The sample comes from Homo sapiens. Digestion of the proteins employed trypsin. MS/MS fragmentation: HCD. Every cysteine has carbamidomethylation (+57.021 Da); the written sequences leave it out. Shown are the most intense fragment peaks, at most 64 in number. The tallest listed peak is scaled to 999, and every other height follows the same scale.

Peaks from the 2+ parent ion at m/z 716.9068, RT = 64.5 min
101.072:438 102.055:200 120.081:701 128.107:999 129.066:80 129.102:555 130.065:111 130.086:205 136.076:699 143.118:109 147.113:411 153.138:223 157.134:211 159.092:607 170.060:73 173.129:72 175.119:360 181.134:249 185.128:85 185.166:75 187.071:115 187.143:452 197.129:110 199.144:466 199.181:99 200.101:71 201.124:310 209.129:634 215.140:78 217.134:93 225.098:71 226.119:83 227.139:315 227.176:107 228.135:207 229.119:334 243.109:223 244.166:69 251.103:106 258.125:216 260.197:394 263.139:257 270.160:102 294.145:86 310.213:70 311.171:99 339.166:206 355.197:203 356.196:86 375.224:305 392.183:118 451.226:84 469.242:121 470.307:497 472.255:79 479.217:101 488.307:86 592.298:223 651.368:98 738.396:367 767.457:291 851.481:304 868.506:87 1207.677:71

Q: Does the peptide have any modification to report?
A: Yes, it bears acetylation on the N-terminus.

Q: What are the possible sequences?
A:
  (ac)-LAQNILSYLDLK [99%]

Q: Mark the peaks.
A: 128.107 -> a_1, 136.076 -> immonium Y, 209.129 -> b_2-H2O, 129.102 -> y_1-H2O, 199.144 -> a_2, 101.072 -> immonium Q, 147.113 -> y_1, 260.197 -> y_2, 738.396 -> y_6, 227.139 -> b_2, 375.224 -> y_3, 851.481 -> y_7, 130.086 -> y_1-NH3, 355.197 -> b_3, 469.242 -> b_4, 392.183 -> int(YLD), 651.368 -> y_5, 488.307 -> y_4, 356.196 -> int(QNI), 451.226 -> b_4-H2O

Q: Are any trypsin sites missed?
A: There are none.